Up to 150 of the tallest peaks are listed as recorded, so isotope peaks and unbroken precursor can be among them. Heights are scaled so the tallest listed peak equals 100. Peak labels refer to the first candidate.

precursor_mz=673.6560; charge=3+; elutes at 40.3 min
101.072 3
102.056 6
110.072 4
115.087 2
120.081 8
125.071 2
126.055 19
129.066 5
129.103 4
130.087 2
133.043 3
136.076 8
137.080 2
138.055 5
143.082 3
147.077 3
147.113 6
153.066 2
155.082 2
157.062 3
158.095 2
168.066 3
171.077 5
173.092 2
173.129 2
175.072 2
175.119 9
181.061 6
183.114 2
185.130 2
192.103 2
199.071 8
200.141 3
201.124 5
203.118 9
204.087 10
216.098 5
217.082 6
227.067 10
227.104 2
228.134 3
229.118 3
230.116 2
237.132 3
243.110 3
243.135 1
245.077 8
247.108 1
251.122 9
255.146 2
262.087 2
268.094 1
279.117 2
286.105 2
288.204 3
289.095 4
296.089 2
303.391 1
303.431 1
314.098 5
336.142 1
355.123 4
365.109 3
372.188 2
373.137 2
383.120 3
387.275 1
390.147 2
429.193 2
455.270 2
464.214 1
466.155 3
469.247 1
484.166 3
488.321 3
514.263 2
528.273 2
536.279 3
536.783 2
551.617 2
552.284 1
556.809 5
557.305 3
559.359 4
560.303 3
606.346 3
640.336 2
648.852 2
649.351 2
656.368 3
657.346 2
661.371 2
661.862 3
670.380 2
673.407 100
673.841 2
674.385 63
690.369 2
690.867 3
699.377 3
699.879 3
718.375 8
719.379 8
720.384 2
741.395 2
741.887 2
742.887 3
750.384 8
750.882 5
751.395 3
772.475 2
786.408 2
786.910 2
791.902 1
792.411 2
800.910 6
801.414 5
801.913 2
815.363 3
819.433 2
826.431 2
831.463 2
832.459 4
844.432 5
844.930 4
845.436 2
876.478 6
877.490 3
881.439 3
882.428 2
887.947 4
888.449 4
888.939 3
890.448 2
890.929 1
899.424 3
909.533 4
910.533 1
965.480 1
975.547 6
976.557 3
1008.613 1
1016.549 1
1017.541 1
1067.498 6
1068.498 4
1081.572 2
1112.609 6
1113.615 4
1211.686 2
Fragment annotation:
175.119  y1+
288.204  y2+
387.275  y3+
488.321  y4+
559.359  y5+
876.478  y6+
975.547  y7+
1112.609  y8+
556.809  y8++
1211.686  y9+
606.346  y9++
670.380  y10++
750.384  y11++
800.910  y12++
844.432  y13++
887.947  y14++
245.077  b2+
158.095  y1-NH3+
661.371  y10-H2O++
661.862  y10-NH3++
741.395  y11-H2O++
741.887  y11-NH3++
791.902  y12-H2O++
792.411  y12-NH3++
227.067  b2-H2O+
314.098  b3-H2O+
102.056  a1+
217.082  a2+
390.147  int(TC[+57.0215]Q)
101.072  Imm-Q
110.072  Imm-H
133.043  Imm-C(cam)
750.882  y11++ isotope
801.414  y12++ isotope
801.913  y12++ 2nd isotope
844.930  y13++ isotope
845.436  y13++ 2nd isotope
888.449  y14++ isotope
976.557  y7+ isotope
1113.615  y8+ isotope
Peptide: EDSSTC[+57.0215]QVHVN[+203.0794]ATVLR (prob. 0.90)
PTMs: carbamidomethylation on C6 and an N-acetylhexosamine on N11; Formula: C81H135N25O33S; Monoisotopic mass: 2017.9375 Da; Share of listed intensity explained: 25%; Protein: Mucin-2 (Muc5b, E9Q5I3); Taxon: Mus musculus

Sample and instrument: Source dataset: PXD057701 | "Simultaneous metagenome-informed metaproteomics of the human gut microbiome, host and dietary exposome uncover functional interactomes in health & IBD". The study's record names Homo sapiens and Mus musculus. Digestion enzyme: trypsin. The method of fragmentation was HCD.